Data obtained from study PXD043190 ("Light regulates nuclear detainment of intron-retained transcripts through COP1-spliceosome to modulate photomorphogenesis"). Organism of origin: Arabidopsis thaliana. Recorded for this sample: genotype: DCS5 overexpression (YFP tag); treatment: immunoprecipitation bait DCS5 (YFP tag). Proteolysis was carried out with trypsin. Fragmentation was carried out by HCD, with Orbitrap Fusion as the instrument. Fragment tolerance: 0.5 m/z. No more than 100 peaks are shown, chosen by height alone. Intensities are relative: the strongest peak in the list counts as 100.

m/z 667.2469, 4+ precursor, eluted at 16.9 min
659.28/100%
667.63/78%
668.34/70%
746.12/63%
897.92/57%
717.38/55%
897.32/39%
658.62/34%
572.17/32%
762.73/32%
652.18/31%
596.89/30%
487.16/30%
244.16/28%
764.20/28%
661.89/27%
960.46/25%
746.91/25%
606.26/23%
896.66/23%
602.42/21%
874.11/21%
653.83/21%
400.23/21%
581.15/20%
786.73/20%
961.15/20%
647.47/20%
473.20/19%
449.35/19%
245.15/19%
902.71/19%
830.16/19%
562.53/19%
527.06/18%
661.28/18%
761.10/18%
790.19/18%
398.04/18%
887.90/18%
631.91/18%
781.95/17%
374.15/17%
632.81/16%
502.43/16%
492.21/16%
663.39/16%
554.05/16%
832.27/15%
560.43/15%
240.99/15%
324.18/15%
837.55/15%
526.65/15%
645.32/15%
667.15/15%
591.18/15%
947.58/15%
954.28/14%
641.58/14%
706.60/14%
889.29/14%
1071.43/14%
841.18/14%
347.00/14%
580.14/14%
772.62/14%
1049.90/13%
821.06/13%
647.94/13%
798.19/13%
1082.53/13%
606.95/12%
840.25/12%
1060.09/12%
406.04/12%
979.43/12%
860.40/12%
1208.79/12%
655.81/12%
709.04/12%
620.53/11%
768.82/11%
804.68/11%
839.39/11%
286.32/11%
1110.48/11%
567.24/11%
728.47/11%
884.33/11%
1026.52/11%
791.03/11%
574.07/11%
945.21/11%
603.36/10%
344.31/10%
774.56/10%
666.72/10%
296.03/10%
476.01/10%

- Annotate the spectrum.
  - y3 +HED, 400.23
- y5 +DG, 572.17
- y6 +S, 659.28
- y7 +S, 746.12
- b5, 487.16
- b8 +DDD, 832.27
- b9 +Q, 960.46
- b14++, 781.95
- b16++ +DD, 897.32
- b17++ +Q, 961.15
- b6 or b11++, 602.42
- b7 or b13++, 717.38

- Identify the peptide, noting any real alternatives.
  KEATGDDDQKDDDEDDQSSDGHED (confident, 99%)

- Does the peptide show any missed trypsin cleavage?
  Yes, 2; the enzyme did not cut after K1 and K10.

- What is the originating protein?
  Uncharacterized protein (AXX17_At3g46660, A0A384KXG3), residues 122 to 145.